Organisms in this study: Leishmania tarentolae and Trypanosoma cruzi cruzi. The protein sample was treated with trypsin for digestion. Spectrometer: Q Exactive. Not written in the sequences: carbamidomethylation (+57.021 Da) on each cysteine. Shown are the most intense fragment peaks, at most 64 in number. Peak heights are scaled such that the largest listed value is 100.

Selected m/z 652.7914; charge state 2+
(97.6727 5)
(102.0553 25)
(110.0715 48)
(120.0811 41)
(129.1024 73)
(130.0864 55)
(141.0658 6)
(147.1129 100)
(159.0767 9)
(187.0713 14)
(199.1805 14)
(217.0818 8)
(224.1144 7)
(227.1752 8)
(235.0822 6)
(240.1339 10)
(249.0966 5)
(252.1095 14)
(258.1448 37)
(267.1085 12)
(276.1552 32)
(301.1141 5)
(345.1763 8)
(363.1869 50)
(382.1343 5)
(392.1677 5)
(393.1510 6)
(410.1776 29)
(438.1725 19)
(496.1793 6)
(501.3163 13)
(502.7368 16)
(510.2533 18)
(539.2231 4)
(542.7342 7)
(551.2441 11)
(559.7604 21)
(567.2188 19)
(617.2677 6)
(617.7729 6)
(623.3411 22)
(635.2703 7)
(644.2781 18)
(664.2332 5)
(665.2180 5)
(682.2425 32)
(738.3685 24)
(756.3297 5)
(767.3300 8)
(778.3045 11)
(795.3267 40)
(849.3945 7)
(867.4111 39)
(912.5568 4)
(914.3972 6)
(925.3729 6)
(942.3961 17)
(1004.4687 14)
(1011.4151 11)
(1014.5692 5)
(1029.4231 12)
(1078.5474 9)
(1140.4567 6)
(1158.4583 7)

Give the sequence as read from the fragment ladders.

From precursor m/z 652.7914 and charge 2+, the neutral mass comes to 1303.568 Da.

Beginning at water plus a proton (19.018), read the y ions from the C-terminus:
y1 147.1129: +128.0951 = K
y2 276.1552: +129.0423 = E
y3 363.1869: +87.0317 = S
y4 510.2533: +147.0664 = F
y5 623.3411: +113.0878 = L/I
y6 738.3685: +115.0274 = D
y7 867.4111: +129.0426 = E
y8 1004.4687: +137.0576 = H
Delta mass, final y ion to intact peptide (MH+): 300.11 = a gap consistent with H + Y, or N + W

Stepping through the b ions from the N-terminus, beginning from a proton (1.007):
b(n) 187.0713: +186.0640 = a gap consistent with W, or A + D, or E + G
b(n) 301.1141: +114.0428 = N
b(n) 438.1725: +137.0584 = H
b(n) 567.2188: +129.0463 = E
b(n) 682.2425: +115.0237 = D
b(n) 795.3267: +113.0842 = L/I
b(n) 942.3961: +147.0694 = F
b(n) 1029.4231: +87.0270 = S
b(n) 1158.4583: +129.0352 = E
MH+ less water exceeds the last b ion by 128.11, corresponding to K

Sequence with mass gaps: [gap 186.0640]NHEDLFSEK. Leu and Ile weigh the same, so both are written L.

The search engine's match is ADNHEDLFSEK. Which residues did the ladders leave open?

Gap 186.0640 -> AD (186.064)
Its calculated mass is 1303.568 Da, and the precursor gives 1303.568.

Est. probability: 0.99
Explained peaks: immonium E (102.0553), immonium H (110.0715), immonium F (120.0811), y1-18 (129.1024), y1-17 (130.0864), y1 (147.1129), a2 (159.0767), b2 (187.0713), internal SE (217.0818), internal NH-28 (224.1144), internal HE-18 (249.0966), internal NH (252.1095), y2-18 (258.1448), internal HE (267.1085), y2 (276.1552), b3 (301.1141), y3-18 (345.1763), y3 (363.1869), internal HED (382.1343), a4 (410.1776), b4 (438.1725), internal DNHE (496.1793), y8^2 (502.7368), y4 (510.2533), a5 (539.2231), y9-17^2 (551.2441), y9^2 (559.7604), b5 (567.2188), y10^2 (617.2677), y10^2 M+1 (617.7729), y5 (623.3411), precursor-17^2 (644.2781), b6-18 (664.2332), b6-17 (665.2180), b6 (682.2425), y6 (738.3685), a7 (767.3300), b7-17 (778.3045), b7 (795.3267), y7-18 (849.3945), y7 (867.4111), a8 (914.3972), b8-17 (925.3729), b8 (942.3961), y8 (1004.4687), b9-18 (1011.4151), b9 (1029.4231), b10-18 (1140.4567), b10 (1158.4583)